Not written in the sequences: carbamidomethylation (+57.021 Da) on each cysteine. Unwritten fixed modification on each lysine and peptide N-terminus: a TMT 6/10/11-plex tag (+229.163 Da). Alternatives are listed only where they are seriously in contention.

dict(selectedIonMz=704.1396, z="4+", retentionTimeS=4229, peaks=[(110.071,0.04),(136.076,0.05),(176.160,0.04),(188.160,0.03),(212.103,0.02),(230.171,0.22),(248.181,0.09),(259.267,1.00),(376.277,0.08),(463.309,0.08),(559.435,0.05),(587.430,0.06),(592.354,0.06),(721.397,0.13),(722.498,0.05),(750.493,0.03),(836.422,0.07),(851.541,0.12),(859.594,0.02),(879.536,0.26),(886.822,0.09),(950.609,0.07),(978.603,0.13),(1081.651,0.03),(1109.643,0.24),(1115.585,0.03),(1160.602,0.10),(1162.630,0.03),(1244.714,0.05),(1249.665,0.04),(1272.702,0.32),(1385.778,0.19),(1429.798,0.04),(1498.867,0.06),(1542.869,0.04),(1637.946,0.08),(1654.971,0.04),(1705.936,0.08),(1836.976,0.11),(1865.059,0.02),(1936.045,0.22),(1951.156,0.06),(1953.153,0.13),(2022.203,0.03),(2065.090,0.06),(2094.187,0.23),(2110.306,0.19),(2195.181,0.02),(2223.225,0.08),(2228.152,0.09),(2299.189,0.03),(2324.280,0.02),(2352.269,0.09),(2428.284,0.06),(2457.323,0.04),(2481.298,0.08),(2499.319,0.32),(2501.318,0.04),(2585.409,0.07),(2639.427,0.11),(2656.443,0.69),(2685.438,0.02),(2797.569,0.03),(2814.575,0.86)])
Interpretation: not identified

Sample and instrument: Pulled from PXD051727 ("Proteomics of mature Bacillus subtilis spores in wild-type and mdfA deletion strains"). The biological source of the sample is Bacillus subtilis PY79. Conditions of this sample: strain: PY79; material: mature spores; extract: high pH reversed-phase peptide fraction; fraction: 5. Protein digestion was performed with trypsin. These spectra were measured on Orbitrap Fusion.